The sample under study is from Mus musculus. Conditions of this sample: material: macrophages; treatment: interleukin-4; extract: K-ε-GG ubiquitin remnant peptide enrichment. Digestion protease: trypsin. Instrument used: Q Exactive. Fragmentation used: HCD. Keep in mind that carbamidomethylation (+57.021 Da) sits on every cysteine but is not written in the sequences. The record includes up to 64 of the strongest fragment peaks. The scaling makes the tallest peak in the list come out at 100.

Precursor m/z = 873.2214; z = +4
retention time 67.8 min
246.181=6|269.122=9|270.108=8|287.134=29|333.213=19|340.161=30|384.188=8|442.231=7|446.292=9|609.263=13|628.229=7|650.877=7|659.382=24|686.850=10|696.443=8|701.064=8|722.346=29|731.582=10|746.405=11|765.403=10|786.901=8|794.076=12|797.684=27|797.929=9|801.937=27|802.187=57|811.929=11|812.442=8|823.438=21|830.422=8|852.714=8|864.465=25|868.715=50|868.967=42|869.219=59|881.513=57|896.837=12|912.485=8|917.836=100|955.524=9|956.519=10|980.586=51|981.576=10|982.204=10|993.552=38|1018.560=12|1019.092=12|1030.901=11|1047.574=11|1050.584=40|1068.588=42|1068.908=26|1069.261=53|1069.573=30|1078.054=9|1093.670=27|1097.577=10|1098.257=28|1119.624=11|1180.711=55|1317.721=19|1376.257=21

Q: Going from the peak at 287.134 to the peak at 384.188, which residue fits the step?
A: Subtraction gives 97.054, which matches the residue mass of proline (P) (97.053).

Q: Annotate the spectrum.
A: y2 +VK (246.181), y3 +S (333.213), y4 +L (446.292), y6 +HI (696.443), y8 +GQ (881.513), y9 +V (980.586), y10 +L (1093.670), y11 +S (1180.711), y12^2 +H (659.382), y19^2 (1050.584), y20^3 +H (746.405), y26^2 (1376.257), y26^3 (917.836), y27^3 +L (955.524), y28^3 +N (993.552), y30^3 +PQ (1068.588), y31^3 +S (1097.577), b3 +QAS (287.134), b4 +P (384.188), y12-NH3^2 (650.877), b3-H2O (269.122), b3-NH3 (270.108), b6-NH3 (609.263), b7-NH3 (722.346), b14-H2O^2 (686.850), b21-H2O^2 (1078.054), precursor-H2O^4 (868.715), precursor-NH3^4 (868.967), int PQN (340.161), precursor-NH3^4 iso1 (869.219)

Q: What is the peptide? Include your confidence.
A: QASPQNLGSSGLLHPQM[Oxidation]SPLLHSLVGQHILSVK (confident, 99%)

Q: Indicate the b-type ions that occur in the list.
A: b3 and b4.

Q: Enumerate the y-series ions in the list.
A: y2, y3, y4, y6, y8, y9, y10, y11, y12, y19, y20, y26, y27, y28, y30 and y31.